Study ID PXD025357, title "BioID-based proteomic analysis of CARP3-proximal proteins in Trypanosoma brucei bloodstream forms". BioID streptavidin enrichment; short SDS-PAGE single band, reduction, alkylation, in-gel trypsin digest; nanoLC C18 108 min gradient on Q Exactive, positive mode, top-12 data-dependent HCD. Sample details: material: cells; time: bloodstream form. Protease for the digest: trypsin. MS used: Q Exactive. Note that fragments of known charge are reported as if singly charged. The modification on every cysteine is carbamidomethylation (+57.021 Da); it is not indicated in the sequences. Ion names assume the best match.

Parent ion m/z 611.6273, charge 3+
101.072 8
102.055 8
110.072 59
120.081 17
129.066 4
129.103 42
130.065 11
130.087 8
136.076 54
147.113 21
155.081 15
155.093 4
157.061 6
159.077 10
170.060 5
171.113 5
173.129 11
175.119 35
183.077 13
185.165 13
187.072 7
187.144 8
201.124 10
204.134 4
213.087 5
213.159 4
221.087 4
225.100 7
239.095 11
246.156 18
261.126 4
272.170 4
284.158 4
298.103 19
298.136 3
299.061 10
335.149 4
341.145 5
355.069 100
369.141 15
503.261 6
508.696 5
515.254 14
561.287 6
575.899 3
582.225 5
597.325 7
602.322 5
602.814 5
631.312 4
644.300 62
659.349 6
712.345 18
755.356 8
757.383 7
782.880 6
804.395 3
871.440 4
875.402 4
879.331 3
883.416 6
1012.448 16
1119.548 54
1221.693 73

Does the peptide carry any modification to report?
No modification to report.

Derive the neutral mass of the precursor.
Applying (m/z − 1.00728) × 3 yields 1831.860 Da.

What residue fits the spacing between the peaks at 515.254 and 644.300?
Observed 129.046, residue mass 129.043, matched to glutamate (E).

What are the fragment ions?
147.11  y1
597.33  y5
712.35  y6
875.40  y7
515.25  b4
644.30  b5
757.38  b6
871.44  b7
129.10  y1-H2O
130.09  y1-NH3
101.07  imm(Q)
102.06  imm(E)
136.08  imm(Y)

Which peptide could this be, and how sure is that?
1) RTQEEINSYDSVYTK [99%]

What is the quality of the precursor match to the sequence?
Theory gives m/z 611.6269; the error is then +0.7 ppm.